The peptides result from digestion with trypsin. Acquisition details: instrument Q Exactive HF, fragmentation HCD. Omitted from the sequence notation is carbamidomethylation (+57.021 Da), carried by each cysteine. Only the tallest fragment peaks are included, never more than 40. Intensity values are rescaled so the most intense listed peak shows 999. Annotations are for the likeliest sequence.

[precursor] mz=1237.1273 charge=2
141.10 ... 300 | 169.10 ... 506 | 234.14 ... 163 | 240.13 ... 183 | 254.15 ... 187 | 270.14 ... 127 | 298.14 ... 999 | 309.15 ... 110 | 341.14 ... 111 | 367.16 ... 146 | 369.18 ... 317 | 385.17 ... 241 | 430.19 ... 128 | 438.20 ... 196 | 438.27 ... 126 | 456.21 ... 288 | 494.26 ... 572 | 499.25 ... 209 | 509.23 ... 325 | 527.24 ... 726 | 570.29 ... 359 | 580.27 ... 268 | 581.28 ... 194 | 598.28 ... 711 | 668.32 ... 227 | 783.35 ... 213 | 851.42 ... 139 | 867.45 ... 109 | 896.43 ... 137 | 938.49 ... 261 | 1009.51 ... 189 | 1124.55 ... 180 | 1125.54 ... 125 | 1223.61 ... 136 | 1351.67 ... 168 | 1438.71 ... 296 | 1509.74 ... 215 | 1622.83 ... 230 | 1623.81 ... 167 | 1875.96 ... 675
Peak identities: a2 (141.10), b2 (169.10), y2 (234.14), b3 (240.13), internal PGV (254.15), internal PAE (298.14), b4 (369.18), internal PAES (385.17), b5-H2O (438.20), internal PGVLA (438.27), b5 (456.21), y4 (494.26), a6 (499.25), b6-H2O (509.23), b6 (527.24), a7 (570.29), b7-H2O (580.27), b7 (598.28), y6 (668.32), y7 (783.35), b10 (851.42), y8 (896.43), y19++ (938.49), y9 (1009.51), y10 (1124.55), y11 (1223.61), y13 (1351.67), y14 (1438.71), y15 (1509.74), y16 (1622.83), y19 (1875.96)
Sequences that fit:
1. APAESAAPGVLASGAVDLIDSSPYSK - secure
Mods: none; Elemental formula: C108H173N27O39; Bonds covered: 18 of 25; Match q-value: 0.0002; Order not shown by the fragments: A1-P2, P8-V10, G14-A15, P23-Y24, S25-K26